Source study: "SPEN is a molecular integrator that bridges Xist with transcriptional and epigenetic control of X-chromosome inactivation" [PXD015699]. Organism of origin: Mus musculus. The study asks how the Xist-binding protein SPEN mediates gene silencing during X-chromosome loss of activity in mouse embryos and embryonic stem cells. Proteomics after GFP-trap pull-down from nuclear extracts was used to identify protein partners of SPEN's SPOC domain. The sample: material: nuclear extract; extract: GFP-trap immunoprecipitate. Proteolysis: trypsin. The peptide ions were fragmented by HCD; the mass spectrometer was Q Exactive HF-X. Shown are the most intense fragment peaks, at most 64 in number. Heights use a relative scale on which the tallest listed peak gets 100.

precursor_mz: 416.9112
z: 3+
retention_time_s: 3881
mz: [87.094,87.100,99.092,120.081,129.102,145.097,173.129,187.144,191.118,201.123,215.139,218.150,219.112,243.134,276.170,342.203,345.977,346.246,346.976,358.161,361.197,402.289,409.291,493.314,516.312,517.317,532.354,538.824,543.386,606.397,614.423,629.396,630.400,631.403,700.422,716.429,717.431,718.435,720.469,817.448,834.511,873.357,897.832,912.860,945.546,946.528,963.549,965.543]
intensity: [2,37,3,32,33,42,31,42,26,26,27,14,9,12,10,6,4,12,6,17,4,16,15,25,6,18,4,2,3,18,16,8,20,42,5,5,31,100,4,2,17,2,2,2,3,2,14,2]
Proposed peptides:
  ATIEDILFKAK 0.99
Modifications: none | Elemental formula: C58H97N13O17 | Theoretical neutral mass: 1247.7125 Da | Precursor error: -0.6 ppm | Share of listed intensity explained: 34% | Bond coverage: 7 of 10 | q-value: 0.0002 | Protein: General transcription factor IIH subunit 2 (Gtf2h2, Q9JIB4) | Order not shown by the fragments: A1-T2, D5-I6, A10-K11
Fragment assignments: y(2) 218.150, y(3) 346.246, y(4) 493.314, y(5) 606.397, y(7) 834.511, y(8) 963.549, y(9)²⁺ 538.824, y(1)-H2O 129.102, y(2)-NH3 201.123, y(8)-H2O 945.546, y(8)-NH3 946.528, a(2) 145.097, int DIL 342.203, int IED 358.161, immonium F 120.081